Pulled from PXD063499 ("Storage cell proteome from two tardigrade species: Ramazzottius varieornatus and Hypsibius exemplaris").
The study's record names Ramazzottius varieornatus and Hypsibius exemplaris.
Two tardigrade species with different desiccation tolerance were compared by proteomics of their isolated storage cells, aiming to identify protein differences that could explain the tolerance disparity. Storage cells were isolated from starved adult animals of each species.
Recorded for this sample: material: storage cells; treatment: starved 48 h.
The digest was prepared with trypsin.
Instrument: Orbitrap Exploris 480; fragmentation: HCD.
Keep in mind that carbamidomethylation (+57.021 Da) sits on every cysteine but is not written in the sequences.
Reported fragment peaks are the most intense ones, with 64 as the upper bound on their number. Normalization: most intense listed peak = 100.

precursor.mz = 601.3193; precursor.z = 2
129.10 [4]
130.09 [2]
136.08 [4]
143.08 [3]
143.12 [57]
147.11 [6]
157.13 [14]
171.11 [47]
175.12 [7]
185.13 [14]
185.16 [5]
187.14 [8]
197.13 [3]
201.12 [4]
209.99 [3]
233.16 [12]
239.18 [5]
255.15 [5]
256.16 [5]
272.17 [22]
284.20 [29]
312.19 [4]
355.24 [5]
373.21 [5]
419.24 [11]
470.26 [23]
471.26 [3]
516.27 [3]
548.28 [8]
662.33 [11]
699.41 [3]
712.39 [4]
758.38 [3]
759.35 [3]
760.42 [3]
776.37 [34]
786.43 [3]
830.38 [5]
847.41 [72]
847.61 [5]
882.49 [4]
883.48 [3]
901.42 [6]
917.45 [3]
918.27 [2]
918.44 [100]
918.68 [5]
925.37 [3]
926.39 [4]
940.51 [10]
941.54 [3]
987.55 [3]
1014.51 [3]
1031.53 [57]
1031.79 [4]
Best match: AVLAANNEFPR (99%)
Precursor mass error: -0.9 ppm
Explained intensity: 77%
Bonds covered: 9 of 10
From protein: Aldehyde dehydrogenase domain-containing protein (RvY_14592-1, A0A1D1W0A5)
Location: 52-62
Neutral mass: 1200.624 Da
Marked peaks:
ion	m/z
int(AA)	143.08
a2	143.12
int(LA-CO)	157.13
b2	171.11
y1	175.12
int(LA)	185.13
y2-NH3	255.15
int(LAA)	256.16
y2	272.17
b3	284.20
b4	355.24
y3	419.24
y9^2+	516.27
y4	548.28
y5	662.33
y6-NH3	759.35
y6	776.37
y7-NH3	830.38
y7	847.41
y8-NH3	901.42
y8	918.44
y9-NH3	1014.51
y9	1031.53